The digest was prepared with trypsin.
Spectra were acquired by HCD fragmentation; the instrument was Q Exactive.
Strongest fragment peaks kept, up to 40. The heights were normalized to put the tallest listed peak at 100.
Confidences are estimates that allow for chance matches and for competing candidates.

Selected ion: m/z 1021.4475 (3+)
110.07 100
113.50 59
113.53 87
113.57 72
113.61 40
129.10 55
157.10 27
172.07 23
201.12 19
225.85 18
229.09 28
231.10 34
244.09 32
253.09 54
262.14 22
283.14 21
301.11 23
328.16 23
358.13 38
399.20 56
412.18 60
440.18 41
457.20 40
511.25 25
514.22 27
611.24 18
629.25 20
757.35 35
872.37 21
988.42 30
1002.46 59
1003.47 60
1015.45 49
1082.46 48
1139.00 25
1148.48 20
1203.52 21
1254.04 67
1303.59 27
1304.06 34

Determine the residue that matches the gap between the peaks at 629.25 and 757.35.
Delta = 128.10; match: lysine (K) (residue mass 128.09).

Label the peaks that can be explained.
262.14: y2 +DK, 399.20: y3 +H, 514.22: y4 +D, 629.25: y5 +N(+0.98), 757.35: y6 +K, 872.37: y7 +D, 1148.48: y9 +FE, 988.42: y18^2, 1082.46: y20^2 +ST, 1139.00: y21^2 +L, 1203.52: y22^2 +E, 1254.04: y23^2 +T, 157.10: b2 +VG, 328.16: b4 +GN, 457.20: b5 +E, 611.24: y5-18, 440.18: b5-17, 129.10: a2, 1015.45: p-18^3, 172.07: internal-GN, 201.12: internal-VT, 229.09: internal-GGN, 231.10: internal-TE, 244.09: internal-NE, 253.09: internal-HD, 301.11: internal-GNE, 358.13: internal-GGNE, 110.07: Imm-H

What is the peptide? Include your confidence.
VGGNEVTELSTGSSGHDSSLFEDKN(+0.98)DHDK, 98%